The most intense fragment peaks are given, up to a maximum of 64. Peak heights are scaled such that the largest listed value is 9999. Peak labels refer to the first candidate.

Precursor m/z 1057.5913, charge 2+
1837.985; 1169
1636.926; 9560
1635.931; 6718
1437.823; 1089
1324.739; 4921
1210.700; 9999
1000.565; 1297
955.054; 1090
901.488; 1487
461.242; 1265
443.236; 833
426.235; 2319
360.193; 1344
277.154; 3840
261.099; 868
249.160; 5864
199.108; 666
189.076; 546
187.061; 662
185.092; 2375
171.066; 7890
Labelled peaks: 901.488 y7, 1000.565 y8, 1210.700 y10, 1324.739 y11, 1437.823 y12, 1635.931 y14, 1837.985 y16, 277.154 b2, 360.193 b3-H2O, 461.242 b4-H2O, 249.160 a2, 199.108 int. TP, 426.235 int. PTLN, 1636.926 y14 M+1
Rank 1: YITTPTLNPIVIFGYVFR 90%
Modifications: none
Elemental formula: C104H156N22O25
Calculated mass: 2113.1612 Da
Mass error: +3.2 ppm
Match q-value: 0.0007
Observed mass: 2113.168 Da
Residues whose order the peaks leave open: Y1-I2, P5-T6, P9-I10, I12-R18

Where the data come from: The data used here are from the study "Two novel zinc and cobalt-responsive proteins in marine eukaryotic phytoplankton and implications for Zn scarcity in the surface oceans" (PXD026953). Experimental condition: organism: Thalassiosira pseudonana; strain: CCMP1335; material: whole cells; treatment: cobalt added (no zinc); time: log phase; medium: EDTA-buffered trace metal seawater medium. The digest was prepared with trypsin. Note that the instrument was Q Exactive.